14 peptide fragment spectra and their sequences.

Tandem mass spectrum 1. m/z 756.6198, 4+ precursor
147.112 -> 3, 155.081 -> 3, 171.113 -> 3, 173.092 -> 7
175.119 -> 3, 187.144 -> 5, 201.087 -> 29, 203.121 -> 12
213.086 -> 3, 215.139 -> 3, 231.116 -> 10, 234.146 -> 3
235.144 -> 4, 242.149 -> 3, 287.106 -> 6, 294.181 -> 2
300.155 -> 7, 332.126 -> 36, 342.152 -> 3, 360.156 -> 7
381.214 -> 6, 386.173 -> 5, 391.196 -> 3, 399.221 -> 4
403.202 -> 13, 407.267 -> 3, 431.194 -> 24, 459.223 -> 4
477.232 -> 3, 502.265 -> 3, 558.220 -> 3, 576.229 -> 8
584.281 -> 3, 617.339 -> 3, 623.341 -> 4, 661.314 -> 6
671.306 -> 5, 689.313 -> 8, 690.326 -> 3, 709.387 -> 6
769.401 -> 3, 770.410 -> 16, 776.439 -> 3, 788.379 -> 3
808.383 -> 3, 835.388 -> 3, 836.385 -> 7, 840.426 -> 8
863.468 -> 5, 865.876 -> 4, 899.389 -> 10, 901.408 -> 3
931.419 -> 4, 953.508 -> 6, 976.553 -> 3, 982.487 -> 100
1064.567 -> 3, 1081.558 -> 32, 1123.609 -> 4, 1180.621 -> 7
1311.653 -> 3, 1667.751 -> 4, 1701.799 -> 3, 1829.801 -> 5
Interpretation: LM[Oxidation]DHVGTEPSM[Oxidation]KEDQVIQLMNTIFSK
Conf.: 85%
Molecular formula: C129H211N33O44S3
Mass error: +1.7 ppm
Peaks accounted for:
147.11,y1
234.15,y2
381.21,y3
709.39,y6
835.39,b8-64
840.43,y7
865.88,b15^2
899.39,b8
953.51,y8
1081.56,y9
1829.80,b16

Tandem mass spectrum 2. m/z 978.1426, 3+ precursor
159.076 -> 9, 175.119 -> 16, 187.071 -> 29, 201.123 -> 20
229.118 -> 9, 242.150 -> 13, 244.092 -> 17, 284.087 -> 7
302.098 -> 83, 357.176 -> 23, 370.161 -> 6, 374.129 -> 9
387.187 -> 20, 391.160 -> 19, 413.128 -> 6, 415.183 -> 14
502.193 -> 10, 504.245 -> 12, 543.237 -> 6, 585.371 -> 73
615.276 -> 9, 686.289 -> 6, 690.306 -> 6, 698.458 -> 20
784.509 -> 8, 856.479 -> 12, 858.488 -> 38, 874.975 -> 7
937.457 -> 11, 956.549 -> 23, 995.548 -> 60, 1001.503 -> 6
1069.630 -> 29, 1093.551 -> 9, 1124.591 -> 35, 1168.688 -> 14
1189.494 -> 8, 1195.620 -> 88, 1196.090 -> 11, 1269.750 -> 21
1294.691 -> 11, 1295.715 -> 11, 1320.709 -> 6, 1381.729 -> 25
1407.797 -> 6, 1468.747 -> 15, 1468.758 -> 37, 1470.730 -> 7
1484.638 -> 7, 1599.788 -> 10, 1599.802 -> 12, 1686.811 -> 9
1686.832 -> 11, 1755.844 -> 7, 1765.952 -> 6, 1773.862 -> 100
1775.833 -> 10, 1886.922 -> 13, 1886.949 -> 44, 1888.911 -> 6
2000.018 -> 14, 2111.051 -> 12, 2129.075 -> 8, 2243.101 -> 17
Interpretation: GEDLQFDQLISSMSSVAEHC[Carbamidomethyl]LPSLLR
Conf.: 99%
Molecular formula: C125H202N34O43S2
Mass error: -1.6 ppm
Peaks accounted for:
159.08,a2
175.12,y1
187.07,b2
201.12,IS internal
229.12,DL internal
242.15,LQ internal
244.09,DQ internal
284.09,b3-18
302.10,b3
357.18,DLQ internal
387.19,a4
391.16,QFD internal
415.18,b4
504.25,DLQF internal
543.24,b5
585.37,y5
690.31,b6
698.46,y6
858.49,y7
995.55,y8
1124.59,y9
1195.62,y10
1294.69,y11
1381.73,y12
1468.76,y13
1599.80,y14
1686.83,y15
1755.84,y16-18
1773.86,y16
1886.95,y17
2000.02,y18
2111.05,y19-17
2243.10,y20

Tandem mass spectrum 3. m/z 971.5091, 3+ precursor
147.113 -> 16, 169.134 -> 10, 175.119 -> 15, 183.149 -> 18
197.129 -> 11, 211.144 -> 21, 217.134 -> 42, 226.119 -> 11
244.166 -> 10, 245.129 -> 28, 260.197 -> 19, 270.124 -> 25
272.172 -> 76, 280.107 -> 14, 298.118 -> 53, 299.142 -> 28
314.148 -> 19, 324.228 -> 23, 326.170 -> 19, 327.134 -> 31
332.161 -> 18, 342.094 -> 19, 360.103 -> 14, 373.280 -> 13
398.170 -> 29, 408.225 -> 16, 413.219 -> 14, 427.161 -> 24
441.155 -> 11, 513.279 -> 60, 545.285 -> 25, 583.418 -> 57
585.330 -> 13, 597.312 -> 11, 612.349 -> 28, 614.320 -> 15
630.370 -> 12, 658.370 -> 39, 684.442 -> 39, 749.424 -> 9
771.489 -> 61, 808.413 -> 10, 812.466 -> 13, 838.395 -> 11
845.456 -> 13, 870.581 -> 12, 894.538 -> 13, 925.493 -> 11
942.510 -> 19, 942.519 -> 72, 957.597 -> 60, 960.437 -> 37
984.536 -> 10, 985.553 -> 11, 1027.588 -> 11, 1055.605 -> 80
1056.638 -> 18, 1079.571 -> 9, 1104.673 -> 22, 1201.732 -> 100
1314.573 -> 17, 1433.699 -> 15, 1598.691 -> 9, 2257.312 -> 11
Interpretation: [Gln->pyro-Glu]-QWEDDPPNVHIIGNLPFSVSTPLIIK
Conf.: 90%
Molecular formula: C136H206N32O39
Mass error: -2.2 ppm
Peaks accounted for:
147.11,y1
260.20,y2
270.12,a2
280.11,b2-18
298.12,b2
314.15,PFS-18 internal
324.23,PLI internal
332.16,PFS internal
342.09,EDD-18 internal
360.10,EDD internal
373.28,y3
408.23,PPNV internal
427.16,b3
545.29,PPNVH internal
583.42,y5
658.37,PPNVHI internal
771.49,y7
957.60,y9
1104.67,y10
1314.57,b11

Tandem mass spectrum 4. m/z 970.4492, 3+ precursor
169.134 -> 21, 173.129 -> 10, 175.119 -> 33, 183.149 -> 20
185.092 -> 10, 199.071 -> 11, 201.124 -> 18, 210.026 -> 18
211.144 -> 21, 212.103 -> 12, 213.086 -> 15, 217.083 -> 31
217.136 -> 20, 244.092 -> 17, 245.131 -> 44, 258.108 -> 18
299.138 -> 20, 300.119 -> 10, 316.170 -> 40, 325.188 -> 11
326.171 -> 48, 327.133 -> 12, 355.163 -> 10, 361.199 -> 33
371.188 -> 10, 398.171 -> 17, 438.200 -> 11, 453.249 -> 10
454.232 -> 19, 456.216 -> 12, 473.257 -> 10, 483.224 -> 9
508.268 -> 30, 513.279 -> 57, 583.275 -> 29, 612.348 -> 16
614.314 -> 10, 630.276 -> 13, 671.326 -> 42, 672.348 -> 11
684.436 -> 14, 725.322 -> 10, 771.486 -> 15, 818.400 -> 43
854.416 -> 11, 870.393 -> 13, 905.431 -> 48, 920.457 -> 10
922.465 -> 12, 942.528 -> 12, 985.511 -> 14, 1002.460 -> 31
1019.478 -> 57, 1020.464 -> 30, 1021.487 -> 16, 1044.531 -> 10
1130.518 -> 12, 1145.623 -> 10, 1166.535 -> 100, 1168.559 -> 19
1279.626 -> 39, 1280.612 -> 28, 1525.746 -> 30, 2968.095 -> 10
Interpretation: SEVGTSSPDSTPLDQELFNSFYFWR
Conf.: 90%
Molecular formula: C132H185N31O44
Mass error: +2.3 ppm
Peaks accounted for:
175.12,y1
199.07,b2-18
217.08,b2
300.12,SPD internal
326.17,PLD internal
355.16,b4-18
361.20,y2
398.17,SFY internal
454.23,PLDQ internal
508.27,y3
583.28,PLDQE internal
630.28,b7-18
671.33,y4
818.40,y5
905.43,y6
1019.48,y7
1166.54,y8
1279.63,y9

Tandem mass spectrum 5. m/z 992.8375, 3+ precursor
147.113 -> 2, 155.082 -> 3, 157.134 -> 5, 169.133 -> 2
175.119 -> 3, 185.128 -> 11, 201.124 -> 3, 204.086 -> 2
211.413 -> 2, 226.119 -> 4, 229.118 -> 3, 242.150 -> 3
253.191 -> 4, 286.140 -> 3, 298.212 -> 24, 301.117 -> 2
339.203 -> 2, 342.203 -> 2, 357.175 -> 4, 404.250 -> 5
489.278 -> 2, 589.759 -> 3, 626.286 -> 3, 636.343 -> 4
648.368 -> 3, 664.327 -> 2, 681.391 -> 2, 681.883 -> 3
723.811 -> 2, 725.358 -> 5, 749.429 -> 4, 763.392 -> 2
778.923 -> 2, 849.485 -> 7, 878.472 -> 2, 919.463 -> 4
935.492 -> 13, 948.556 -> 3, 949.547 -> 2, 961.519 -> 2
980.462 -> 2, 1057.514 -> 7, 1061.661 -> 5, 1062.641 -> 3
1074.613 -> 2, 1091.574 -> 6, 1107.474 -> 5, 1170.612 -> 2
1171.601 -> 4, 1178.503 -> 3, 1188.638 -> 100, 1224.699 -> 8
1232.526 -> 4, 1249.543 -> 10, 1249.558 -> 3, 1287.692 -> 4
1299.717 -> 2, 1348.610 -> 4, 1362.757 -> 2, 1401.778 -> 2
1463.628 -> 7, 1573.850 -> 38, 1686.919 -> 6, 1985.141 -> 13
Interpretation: DNEDAPQHTVAAVDLLVPGVGELFGGSLR
Conf.: 99%
Molecular formula: C130H206N36O44
Mass error: -2.8 ppm
Peaks accounted for:
155.08,PG internal
175.12,y1
201.12,TV internal
226.12,PQ internal
229.12,DL internal
242.15,VAA internal
286.14,AVD internal
342.20,DLL internal
357.18,AAVD internal
489.28,y5
589.76,b11^2
636.34,y6
723.81,b14-17^2
749.43,y7
878.47,y8
935.49,y9
1091.57,y11
1107.47,b10
1170.61,y12-18
1171.60,y12-17
1178.50,b11
1188.64,y12
1232.53,b12-17
1249.54,b12
1287.69,y13
1348.61,b13
1463.63,b14

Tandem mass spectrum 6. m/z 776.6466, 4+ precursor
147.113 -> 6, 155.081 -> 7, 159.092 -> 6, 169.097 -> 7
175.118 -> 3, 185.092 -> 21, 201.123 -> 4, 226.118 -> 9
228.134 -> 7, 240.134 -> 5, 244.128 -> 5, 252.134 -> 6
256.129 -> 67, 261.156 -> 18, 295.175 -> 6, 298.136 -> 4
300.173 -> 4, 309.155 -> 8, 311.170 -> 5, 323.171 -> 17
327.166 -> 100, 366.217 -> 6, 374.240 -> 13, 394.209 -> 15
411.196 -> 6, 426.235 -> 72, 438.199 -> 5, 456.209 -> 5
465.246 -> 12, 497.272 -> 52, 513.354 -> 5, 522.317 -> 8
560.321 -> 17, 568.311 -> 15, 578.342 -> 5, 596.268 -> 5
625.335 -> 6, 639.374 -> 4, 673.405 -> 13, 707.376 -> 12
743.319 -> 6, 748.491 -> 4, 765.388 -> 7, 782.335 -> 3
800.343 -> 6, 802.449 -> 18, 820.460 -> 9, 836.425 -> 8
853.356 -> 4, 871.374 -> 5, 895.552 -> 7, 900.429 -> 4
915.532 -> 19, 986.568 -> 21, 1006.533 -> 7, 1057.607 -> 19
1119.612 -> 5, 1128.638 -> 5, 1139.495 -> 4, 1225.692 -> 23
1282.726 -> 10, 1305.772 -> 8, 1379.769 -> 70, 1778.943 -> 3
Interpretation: [Acetyl]-AAAAVAAGTGAPAGTESAEGAPGPAAALELWLNK
Conf.: 99%
Molecular formula: C136H215N37O46
Mass error: -1.6 ppm
Peaks accounted for:
147.11,y1
155.08,PG internal
159.09,imm. W
169.10,AP internal
185.09,b2
226.12,GAP internal
228.13,a3
240.13,APA internal
244.13,y2-17
252.13,PGP internal
256.13,b3
261.16,y2
300.17,LW internal
309.16,b4-18
311.17,PAAA internal
323.17,APGP internal
327.17,b4
374.24,y3
394.21,PGPAA internal
426.24,b5
456.21,PAGTE internal
465.25,PGPAAA internal
497.27,b6
560.32,y4
568.31,b7
625.34,b8
673.41,y5
765.39,b10-18
802.45,y6
836.43,b11-18
915.53,y7
986.57,y8
1057.61,y9
1128.64,y10
1225.69,y11
1282.73,y12
1379.77,y13

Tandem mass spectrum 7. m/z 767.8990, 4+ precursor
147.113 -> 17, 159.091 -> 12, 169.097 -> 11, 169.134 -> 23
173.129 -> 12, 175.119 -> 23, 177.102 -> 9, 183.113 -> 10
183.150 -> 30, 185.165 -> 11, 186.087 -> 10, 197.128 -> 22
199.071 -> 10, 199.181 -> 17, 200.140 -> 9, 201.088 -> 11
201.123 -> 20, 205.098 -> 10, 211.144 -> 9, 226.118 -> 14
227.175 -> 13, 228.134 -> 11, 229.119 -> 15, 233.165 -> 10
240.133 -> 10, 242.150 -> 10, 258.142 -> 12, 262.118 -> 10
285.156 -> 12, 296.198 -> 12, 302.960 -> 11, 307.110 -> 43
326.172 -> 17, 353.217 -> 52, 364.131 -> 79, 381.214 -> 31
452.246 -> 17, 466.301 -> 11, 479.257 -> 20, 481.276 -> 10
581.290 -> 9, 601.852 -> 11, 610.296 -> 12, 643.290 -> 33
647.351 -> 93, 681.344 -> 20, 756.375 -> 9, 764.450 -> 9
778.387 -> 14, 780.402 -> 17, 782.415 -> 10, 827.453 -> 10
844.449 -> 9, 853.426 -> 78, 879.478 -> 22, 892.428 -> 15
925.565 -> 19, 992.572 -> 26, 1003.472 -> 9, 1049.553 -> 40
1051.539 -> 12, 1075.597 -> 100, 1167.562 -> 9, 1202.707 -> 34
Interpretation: YPPGPMPLPVLGNLLQVDFQNMPAGFQK
Conf.: 90%
Molecular formula: C143H218N34O37S2
Mass error: +0.2 ppm
Peaks accounted for:
147.11,y1
226.12,PAG internal
240.13,y4^2
258.14,y2-17
285.16,LGN internal
479.26,y4
481.28,PVLGN internal
643.29,b6
647.35,y6
778.39,y7
853.43,b8
892.43,y8
1003.47,y9-17
1049.55,b10
1051.54,y19-17^2
1167.56,y10

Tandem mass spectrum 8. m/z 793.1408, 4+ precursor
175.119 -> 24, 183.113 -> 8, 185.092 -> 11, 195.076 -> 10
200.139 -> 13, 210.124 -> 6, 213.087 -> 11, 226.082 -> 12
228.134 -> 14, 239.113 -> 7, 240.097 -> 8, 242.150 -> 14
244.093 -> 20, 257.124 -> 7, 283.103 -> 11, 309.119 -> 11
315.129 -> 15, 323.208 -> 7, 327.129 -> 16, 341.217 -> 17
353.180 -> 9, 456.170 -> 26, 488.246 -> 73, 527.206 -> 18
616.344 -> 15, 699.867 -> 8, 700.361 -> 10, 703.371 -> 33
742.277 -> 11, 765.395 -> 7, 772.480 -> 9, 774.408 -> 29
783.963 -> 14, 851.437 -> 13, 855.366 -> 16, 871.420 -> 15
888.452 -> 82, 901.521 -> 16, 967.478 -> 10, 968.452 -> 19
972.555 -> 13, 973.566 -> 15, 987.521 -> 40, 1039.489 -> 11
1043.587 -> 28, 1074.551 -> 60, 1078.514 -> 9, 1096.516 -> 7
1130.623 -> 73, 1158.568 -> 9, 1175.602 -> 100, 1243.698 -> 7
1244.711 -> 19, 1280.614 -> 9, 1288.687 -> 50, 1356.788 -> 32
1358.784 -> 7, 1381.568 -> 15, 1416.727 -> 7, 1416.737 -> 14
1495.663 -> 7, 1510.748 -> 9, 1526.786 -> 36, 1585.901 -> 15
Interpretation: ETNEAIEC[Carbamidomethyl]HLSDLLQQLTSVNASKPSER
Conf.: 90%
Molecular formula: C131H217N39O50S
Mass error: -0.5 ppm
Peaks accounted for:
175.12,y1
185.09,PS internal
213.09,b2-18
226.08,NE-18 internal
242.15,LQ internal
244.09,NE internal
257.12,QQ internal
315.13,NEA internal
327.13,b3-18
456.17,b4-18
488.25,y4
527.21,b5-18
616.34,y5
699.87,y13-18^2
700.36,y13-17^2
703.37,y6
774.41,y7
871.42,y8-17
888.45,y8
987.52,y9
1039.49,b18-18^2
1074.55,y10
1158.57,y11-17
1175.60,y11
1288.69,y12
1381.57,b12-18
1416.74,y13
1526.79,y14-18

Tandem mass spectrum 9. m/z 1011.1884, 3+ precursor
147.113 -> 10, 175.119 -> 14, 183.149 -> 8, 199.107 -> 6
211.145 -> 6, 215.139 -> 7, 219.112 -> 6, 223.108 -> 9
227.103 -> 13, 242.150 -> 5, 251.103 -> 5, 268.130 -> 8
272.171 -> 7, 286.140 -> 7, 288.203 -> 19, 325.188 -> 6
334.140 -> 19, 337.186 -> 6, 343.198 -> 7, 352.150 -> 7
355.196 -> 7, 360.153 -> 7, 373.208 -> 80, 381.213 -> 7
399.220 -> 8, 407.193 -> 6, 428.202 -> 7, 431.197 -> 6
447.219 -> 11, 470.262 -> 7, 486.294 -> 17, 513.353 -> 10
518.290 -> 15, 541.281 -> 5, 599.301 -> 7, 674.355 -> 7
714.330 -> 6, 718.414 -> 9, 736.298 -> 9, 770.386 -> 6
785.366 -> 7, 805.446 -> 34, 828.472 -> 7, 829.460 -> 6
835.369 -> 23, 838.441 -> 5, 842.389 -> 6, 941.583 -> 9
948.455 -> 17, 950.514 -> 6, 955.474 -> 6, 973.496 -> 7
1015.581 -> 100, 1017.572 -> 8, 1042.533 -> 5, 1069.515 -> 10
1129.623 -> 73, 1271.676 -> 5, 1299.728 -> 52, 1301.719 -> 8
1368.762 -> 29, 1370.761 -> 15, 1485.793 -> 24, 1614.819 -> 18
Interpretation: SYTIQVASLGQGIAC[Carbamidomethyl]NPGC[Carbamidomethyl]IITQLLPEK
Conf.: 90%
Molecular formula: C132H219N35O42S2
Mass error: -2.8 ppm
Peaks accounted for:
147.11,y1
223.11,a2
242.15,GIA internal
251.10,b2
325.19,TIQ-18 internal
334.14,b3-18
343.20,TIQ internal
352.15,b3
355.20,y3-18
373.21,y3
447.22,b4-18
486.29,y4
541.28,PGC[Carbamidomethyl]II internal
674.36,b6-18
1368.76,y12
Further peaks fit a co-eluting peptide: AFADAMEVIPSTLAENAGLNPISTVTELR (3+, m/z 1010.85): y1 175.12, b2 219.11, y2 288.20, y4 518.29, y6 718.41, b7 736.30, y7 805.45, b8 835.37, b9 948.46, y9 1015.58, y10 1129.62, y12 1299.73, y13 1370.76

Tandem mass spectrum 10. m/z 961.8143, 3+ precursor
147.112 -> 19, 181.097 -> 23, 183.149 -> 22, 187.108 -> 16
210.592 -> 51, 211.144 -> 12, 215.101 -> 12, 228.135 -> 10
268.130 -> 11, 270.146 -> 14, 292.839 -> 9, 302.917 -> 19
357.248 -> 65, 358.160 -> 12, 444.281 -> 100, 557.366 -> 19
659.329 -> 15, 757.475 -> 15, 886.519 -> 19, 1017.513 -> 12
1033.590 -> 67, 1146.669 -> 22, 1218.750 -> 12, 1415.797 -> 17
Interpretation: VDVSDSMSALNFDSPTALFESLISPIK
Conf.: 90%
Molecular formula: C128H203N29O44S
Mass error: -1.7 ppm
Peaks accounted for:
147.11,y1
183.15,PI-28 internal
187.11,a2
211.14,PI internal
215.10,b2
357.25,y3
444.28,y4
557.37,y5
757.48,y7
886.52,y8
1033.59,y9
1146.67,y10
1415.80,y13

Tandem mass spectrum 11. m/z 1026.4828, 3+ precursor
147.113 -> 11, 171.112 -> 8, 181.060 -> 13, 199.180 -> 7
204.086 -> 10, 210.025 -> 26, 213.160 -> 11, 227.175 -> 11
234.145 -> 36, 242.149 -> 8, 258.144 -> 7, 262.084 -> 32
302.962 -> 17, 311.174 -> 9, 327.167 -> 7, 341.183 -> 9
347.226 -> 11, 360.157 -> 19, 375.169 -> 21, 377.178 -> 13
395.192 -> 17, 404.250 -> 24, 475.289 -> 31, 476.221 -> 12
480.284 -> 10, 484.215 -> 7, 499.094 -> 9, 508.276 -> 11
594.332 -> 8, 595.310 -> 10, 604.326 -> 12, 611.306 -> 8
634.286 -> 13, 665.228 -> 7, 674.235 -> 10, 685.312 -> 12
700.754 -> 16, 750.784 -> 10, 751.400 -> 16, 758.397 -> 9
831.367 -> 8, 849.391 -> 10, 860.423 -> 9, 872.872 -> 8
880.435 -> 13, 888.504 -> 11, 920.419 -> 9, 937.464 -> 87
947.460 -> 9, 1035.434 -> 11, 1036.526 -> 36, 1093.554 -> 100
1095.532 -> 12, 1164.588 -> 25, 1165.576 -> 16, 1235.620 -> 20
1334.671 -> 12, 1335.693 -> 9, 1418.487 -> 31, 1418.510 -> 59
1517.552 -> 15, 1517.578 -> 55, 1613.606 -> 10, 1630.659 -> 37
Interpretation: M[Oxidation]NITTRMNNYTGQSDFTLM[Oxidation]GFFIQSK
Conf.: 85%
Molecular formula: C133H205N35O43S3
Mass error: +5.6 ppm
Peaks accounted for:
147.11,y1
234.15,y2
262.08,b2
311.17,b3-64
375.17,b3
475.29,y4
476.22,b4
751.40,y6-18
1334.67,y11

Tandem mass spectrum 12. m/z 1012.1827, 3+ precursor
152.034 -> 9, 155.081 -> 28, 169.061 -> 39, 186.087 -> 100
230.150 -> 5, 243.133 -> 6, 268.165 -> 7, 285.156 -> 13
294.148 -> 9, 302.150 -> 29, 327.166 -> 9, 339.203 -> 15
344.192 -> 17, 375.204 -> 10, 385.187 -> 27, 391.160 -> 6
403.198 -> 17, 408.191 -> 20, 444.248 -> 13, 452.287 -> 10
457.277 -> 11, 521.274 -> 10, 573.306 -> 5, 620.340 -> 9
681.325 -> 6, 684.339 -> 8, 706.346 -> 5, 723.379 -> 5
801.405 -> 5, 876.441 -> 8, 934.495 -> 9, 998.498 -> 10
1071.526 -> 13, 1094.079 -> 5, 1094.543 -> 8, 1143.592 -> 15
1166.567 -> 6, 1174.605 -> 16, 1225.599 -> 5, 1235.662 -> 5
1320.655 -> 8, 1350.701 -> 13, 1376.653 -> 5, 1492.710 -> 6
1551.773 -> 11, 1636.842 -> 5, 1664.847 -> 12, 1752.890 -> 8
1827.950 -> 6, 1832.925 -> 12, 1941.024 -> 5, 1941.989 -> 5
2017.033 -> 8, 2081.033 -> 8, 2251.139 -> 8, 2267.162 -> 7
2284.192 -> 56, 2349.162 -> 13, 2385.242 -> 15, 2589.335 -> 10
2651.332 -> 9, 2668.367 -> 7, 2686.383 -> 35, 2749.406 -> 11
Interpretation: GQVPGFTPGLAILQVGDRDDSNLYINM[Oxidation]K
Conf.: 90%
Molecular formula: C133H212N36O43S
Mass error: +1.1 ppm
Peaks accounted for:
169.06,b2-17
186.09,b2
230.15,y2-64
268.17,PGL internal
285.16,b3
294.15,y2
302.15,PGF internal
339.20,PGLA internal
344.19,y3-64
403.20,PGFT internal
408.19,y3
452.29,PGLAI internal
457.28,y4-64
521.27,y4
620.34,y5-64
684.34,y5
934.50,y8-64
998.50,y8
1174.61,y21^2
1320.66,y11-64
1492.71,y13-64
1832.93,y16-64
2017.03,y18-64
2081.03,y18
2251.14,y20
2284.19,y21-64
2385.24,y22-64
2589.34,y24-64
2686.38,y25-64

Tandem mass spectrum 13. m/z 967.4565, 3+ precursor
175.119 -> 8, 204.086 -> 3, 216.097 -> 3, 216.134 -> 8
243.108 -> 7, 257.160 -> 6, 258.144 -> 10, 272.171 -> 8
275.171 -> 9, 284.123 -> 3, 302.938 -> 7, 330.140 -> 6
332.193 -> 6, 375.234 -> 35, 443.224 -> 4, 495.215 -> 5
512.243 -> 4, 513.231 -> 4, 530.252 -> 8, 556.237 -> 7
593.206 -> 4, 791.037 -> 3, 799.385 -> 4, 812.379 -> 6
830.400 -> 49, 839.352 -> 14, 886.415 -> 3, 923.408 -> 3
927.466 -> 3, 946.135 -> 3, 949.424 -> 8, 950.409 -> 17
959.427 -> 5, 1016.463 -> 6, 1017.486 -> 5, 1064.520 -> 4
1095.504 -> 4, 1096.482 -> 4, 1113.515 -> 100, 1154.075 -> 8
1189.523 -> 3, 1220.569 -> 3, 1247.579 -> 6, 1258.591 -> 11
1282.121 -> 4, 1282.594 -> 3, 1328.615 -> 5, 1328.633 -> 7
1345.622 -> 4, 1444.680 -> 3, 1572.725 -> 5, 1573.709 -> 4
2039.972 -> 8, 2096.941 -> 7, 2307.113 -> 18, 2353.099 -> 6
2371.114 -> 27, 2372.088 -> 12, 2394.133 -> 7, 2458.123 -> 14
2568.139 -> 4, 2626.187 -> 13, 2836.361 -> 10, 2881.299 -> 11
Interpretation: LSNQSPM[Oxidation]SPEKEVESKPGEPGGQTDQK
Conf.: 90%
Molecular formula: C119H194N34O48S
Mass error: -1.0 ppm
Peaks accounted for:
216.10,QS internal
216.13,SK internal
243.11,NQ internal
257.16,y2-18
258.14,y2-17
275.17,y2
284.12,PGE internal
330.14,SNQ internal
443.22,b4
495.22,PGEPGG internal
512.24,b5-18
513.23,b5-17
530.25,b5
556.24,PGGQTD internal
812.38,y8-18
830.40,y8
959.43,y9
1016.46,y10
1095.50,y11-18
1096.48,y11-17
1113.52,y11
1220.57,y23-18^2
1247.58,b24-17^2
1328.63,y13
1572.73,b14
2039.97,y19
2307.11,y22-64
2353.10,y22-18
2371.11,y22
2394.13,y23-64
2458.12,y23
2568.14,y24-18
2626.19,b25

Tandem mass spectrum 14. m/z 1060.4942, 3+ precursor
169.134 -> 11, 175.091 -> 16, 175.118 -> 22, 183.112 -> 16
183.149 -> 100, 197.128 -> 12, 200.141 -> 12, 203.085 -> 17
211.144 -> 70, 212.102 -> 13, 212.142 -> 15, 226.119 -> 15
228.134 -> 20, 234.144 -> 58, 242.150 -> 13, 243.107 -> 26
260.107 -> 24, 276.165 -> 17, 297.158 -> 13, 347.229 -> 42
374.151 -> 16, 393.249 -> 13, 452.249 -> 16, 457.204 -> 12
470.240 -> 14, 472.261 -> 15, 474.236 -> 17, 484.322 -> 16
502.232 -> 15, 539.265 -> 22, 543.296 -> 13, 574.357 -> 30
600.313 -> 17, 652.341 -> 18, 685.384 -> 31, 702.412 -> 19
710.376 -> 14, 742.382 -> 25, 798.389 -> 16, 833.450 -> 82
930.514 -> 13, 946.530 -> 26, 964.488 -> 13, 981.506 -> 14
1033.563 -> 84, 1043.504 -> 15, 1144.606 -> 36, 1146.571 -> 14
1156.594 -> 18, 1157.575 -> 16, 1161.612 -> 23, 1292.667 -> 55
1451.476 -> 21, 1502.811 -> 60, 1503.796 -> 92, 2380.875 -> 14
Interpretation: AMEGLGM[Oxidation]DDGDGDGNILPIMQSIMQNLLSK
Conf.: 90%
Molecular formula: C131H219N35O48S4
Mass error: -1.5 ppm
Peaks accounted for:
175.09,a2
183.15,LP-28 internal
200.14,NI-28 internal
203.09,b2
211.14,LP internal
228.13,NI internal
234.14,y2
243.11,QN internal
260.11,MQ internal
347.23,y3
374.15,MQN internal
470.24,PIMQ internal
474.24,a5
502.23,b5
574.36,y5
685.38,y6-17
702.41,y6
833.45,y7
946.53,y8
1033.56,y9
1144.61,y10-17
1161.61,y10
1292.67,y11
1502.81,y13

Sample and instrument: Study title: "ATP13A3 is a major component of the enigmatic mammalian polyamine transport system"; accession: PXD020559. Sample: Cricetulus griseus. Digestion was done with trypsin. Measured on Q Exactive HF. These are deconvoluted peaks, so an ion of higher charge, the precursor included, can appear at its 1+ m/z.